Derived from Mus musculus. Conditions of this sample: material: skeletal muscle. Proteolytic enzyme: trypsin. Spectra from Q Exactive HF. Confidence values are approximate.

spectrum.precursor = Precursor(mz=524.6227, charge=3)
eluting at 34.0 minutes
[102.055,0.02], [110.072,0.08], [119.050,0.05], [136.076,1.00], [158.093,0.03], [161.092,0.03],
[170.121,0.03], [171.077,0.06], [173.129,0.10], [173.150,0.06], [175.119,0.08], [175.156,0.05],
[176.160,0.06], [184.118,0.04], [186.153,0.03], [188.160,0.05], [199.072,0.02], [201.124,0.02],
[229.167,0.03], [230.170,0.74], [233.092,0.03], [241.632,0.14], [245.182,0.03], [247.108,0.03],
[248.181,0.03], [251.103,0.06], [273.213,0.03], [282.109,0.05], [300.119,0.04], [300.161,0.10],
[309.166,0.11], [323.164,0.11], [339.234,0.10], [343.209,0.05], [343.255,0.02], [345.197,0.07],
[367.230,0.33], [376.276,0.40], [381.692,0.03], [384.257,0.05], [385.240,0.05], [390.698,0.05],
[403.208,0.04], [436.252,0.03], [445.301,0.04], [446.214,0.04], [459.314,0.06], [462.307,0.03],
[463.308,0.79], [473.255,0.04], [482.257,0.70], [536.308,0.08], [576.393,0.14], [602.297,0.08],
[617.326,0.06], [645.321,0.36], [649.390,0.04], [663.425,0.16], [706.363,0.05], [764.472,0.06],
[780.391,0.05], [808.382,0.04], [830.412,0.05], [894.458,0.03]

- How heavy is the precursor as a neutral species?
  First m/z − 1.00728, then × 3: 1570.846 Da.

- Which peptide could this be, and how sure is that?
  [TMT6plex]-HN[Deamidated]YYTSISK[TMT6plex] - very high, 99%

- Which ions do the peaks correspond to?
  110.072 (imm H) | 136.076 (imm Y) | 173.129 (internal SI-CO) | 184.118 (b1++) | 201.124 (internal SI) | 230.170 (tag ion) | 241.632 (b2++) | 323.164 (b3++) | 339.234 (a1) | 367.230 (b1) | 376.276 (y1) | 445.301 (y2-H2O) | 446.214 (b5-H2O++) | 463.308 (y2) | 482.257 (b2) | 576.393 (y3) | 617.326 (a3) | 645.321 (b3) | 663.425 (y4) | 764.472 (y5) | 780.391 (a4) | 808.382 (b4)

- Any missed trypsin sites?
  It has none.

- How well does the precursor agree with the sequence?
  Theoretical m/z = 524.6205, thus error = +4.2 ppm.

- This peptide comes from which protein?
  Phosphoglycerate mutase 2 (Pgam2, O70250), residues 130 to 138.

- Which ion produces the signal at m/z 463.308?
  The ion at m/z 463.308 is y2, corresponding to the last 2 residues (SK), charge 1+.